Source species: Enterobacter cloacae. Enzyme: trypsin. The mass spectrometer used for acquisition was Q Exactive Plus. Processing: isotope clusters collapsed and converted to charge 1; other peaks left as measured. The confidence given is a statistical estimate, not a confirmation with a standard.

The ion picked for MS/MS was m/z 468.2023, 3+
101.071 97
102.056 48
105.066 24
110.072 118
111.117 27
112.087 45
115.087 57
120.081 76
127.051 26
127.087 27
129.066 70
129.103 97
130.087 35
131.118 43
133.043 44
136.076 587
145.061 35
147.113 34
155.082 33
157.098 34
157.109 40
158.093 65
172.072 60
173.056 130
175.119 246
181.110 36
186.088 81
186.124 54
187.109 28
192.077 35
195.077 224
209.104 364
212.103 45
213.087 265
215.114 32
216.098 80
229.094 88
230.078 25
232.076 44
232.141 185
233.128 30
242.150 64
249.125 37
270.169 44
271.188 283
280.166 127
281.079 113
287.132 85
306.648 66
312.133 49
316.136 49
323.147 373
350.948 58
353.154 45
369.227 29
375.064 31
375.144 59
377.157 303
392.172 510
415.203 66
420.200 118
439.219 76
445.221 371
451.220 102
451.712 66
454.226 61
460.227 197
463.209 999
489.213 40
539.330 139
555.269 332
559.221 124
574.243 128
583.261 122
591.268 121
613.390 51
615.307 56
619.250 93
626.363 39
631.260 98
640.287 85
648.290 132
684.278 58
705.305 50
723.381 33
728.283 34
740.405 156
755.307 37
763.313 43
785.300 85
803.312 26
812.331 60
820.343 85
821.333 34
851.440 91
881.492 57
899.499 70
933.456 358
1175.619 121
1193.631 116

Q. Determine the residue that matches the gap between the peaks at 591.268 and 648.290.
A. The two peaks differ by 57.022; this matches glycine (G), residue mass 57.021.

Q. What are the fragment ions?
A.
m/z 175.12: y(1) +R
m/z 232.14: y(2) +G
m/z 392.17: y(3) +C[Carbamidomethyl]
m/z 463.21: y(4) +A
m/z 591.27: y(5) +Q
m/z 648.29: y(6) +G
m/z 763.31: y(7) +D
m/z 820.34: y(8) +G
m/z 209.10: b(2) +AH
m/z 323.15: b(3) +N
m/z 420.20: b(4) +P
m/z 583.26: b(5) +Y
m/z 640.29: b(6) +G
m/z 755.31: b(7) +D
m/z 812.33: b(8) +G
m/z 157.11: y(1)-H2O
m/z 158.09: y(1)-NH3
m/z 215.11: y(2)-NH3
m/z 375.14: y(3)-NH3
m/z 574.24: y(5)-NH3
m/z 631.26: y(6)-NH3
m/z 316.14: y(6)-NH3^2
m/z 803.31: y(8)-NH3
m/z 312.13: b(6)-NH3^2
m/z 181.11: a(2)
m/z 555.27: a(5)
m/z 145.06: internal GD-CO
m/z 173.06: internal GD
m/z 186.09: internal GQ
m/z 212.10: internal NP
m/z 230.08: internal GDG
m/z 232.08: internal AC[Carbamidomethyl]
m/z 101.07: Q immonium
m/z 110.07: H immonium
m/z 112.09: R-NH3 immonium
m/z 133.04: C(cam) immonium
m/z 136.08: Y immonium

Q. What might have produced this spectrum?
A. AHNPYGDGQAC[Carbamidomethyl]GR
Probability: 0.99
Could also be: none close

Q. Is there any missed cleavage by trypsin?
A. There are none.

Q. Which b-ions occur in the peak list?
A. b2, b3, b4, b5, b6, b7 and b8.

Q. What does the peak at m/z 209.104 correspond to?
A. The identity of the m/z 209.104 peak is b(2): the first 2 residues (AH), charge 1+.

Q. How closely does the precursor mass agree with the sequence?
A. Since the calculated m/z is 468.2021, the error works out to +0.5 ppm.